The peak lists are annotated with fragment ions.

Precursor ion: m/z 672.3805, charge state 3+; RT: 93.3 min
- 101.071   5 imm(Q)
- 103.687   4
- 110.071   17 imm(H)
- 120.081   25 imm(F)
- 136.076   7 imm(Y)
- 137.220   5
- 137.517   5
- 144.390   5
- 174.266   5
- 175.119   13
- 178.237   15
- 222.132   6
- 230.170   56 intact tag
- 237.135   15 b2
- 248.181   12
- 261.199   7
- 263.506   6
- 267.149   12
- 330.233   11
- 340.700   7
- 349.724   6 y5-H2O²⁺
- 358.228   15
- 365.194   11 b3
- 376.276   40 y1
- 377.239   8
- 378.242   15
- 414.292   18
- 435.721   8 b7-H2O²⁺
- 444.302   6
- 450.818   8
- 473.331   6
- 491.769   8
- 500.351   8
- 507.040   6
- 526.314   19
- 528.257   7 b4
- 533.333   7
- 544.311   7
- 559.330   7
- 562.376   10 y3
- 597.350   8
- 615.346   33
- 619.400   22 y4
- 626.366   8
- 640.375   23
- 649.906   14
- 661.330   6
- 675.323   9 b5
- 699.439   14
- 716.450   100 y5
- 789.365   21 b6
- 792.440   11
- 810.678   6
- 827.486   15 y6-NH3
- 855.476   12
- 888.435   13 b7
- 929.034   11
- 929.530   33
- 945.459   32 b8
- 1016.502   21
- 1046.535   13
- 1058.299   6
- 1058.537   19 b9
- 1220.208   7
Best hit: VHQYFNVGLIQPGSVK[TMT6plex] (confident, 99%)
Mods: a TMT 6/10/11-plex tag on K16
Bond coverage: 12 of 15
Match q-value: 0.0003
Organism: Felis catus
Measured neutral mass: 2014.120 Da
Order not shown by the fragments: V1-H2, I10-Q11, S14-V15

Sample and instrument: The sample was sourced from Felis catus. Experimental condition: material: kidney medulla. Digested with trypsin. Measurements were performed with Orbitrap Fusion Lumos as the instrument.